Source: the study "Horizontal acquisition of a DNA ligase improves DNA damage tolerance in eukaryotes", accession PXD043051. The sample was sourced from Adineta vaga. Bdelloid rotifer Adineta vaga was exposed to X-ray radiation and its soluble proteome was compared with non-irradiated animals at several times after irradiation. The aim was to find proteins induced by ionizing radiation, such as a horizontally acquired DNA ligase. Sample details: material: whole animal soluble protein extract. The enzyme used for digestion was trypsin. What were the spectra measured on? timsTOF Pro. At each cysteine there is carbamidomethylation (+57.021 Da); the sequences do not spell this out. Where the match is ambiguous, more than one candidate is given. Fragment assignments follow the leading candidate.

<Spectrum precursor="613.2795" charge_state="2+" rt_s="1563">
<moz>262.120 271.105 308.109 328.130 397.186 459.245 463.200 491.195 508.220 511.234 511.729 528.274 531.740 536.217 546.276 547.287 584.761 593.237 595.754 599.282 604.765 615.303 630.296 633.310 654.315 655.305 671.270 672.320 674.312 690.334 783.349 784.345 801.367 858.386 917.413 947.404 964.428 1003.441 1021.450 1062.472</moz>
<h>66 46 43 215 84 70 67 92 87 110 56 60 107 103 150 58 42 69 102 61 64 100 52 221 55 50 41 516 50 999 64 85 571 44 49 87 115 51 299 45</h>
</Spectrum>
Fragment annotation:
459.245,y3
546.276,y4
633.310,y5
690.334,y6
801.367,y7
964.428,y8
1021.450,y9
511.234,y9++
584.761,y10++
262.120,b3
536.217,b5
593.237,b6
528.274,y4-H2O
615.303,y5-H2O
672.320,y6-H2O
783.349,y7-H2O
784.345,y7-NH3
947.404,y8-NH3
1003.441,y9-H2O
508.220,a5
604.765,prec-NH3++
Sequence: GFGYQ[Ammonia-loss]GSSFHR
Estimated probability: 0.40